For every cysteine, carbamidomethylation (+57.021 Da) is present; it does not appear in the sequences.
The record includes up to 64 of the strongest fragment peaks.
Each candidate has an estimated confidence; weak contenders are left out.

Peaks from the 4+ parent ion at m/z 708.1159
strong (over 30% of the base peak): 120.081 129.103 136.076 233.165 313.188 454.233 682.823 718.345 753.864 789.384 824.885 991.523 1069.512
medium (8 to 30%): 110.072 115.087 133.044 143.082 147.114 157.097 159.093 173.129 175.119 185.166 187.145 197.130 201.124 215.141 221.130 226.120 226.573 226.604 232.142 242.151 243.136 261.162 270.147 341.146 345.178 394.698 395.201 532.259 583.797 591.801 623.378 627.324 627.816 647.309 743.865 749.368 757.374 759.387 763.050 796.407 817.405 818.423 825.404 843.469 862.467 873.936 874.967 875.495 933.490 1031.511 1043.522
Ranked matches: {"SSIGVVPQDTVLFNDTIFHNIHYGR": 0.99}
Molecular formula: C128H193N35O38
Calculated mass: 2828.4246 Da
Precursor error: +3.5 ppm
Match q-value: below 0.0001
What each peak is: [(120.081, "imm(F)"), (136.076, "imm(Y)"), (873.936, "y14^2"), (817.405, "y13^2"), (175.119, "y1"), (763.050, "y19^3"), (1031.511, "y17^2"), (110.072, "imm(H)"), (743.865, "y12^2"), (532.259, "y4"), (1043.522, "y8"), (759.387, "y6"), (341.146, "int(PQD)"), (270.147, "b3-H2O"), (345.178, "b4"), (232.142, "y2"), (395.201, "y3")]

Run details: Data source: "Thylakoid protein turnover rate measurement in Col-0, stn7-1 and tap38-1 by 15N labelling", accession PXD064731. Source species: Arabidopsis thaliana. Proteins were proteolysed with trypsin. Instrument and fragmentation method: Orbitrap Exploris 240, HCD.